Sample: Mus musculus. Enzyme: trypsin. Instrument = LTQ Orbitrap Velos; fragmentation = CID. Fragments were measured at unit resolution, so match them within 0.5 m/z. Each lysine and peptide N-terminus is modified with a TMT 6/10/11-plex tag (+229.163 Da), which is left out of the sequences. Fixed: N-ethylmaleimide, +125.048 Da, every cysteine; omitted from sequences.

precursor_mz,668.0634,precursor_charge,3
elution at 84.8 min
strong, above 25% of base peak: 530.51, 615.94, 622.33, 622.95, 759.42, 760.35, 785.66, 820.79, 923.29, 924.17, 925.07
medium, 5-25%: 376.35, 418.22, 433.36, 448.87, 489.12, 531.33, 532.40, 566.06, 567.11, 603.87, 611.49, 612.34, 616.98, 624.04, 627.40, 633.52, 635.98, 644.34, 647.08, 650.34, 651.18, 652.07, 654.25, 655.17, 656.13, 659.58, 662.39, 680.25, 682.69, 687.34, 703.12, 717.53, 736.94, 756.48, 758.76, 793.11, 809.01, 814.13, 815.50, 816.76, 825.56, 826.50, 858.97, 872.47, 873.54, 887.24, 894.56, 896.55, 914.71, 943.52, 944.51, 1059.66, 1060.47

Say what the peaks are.
- y4, 433.36
- y7 +VVQ, 759.42
- b6²⁺, 566.06
- b7²⁺ +L, 622.33
- b10²⁺ +VVQ, 785.66
- b11²⁺ +F, 858.97
- y8 or b4, 872.47
- precursor-H2O³⁺, 662.39
- y7 M+1, 760.35

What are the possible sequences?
{"VDAKEELVVQFGIP": 0.90}

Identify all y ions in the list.
y4 and y7.

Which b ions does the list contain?
b6, b7, b10 and b11.

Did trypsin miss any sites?
1, after K4.

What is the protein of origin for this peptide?
Ragulator complex protein LAMTOR1 (Lamtor1, Q9CQ22), residues 148 to 161.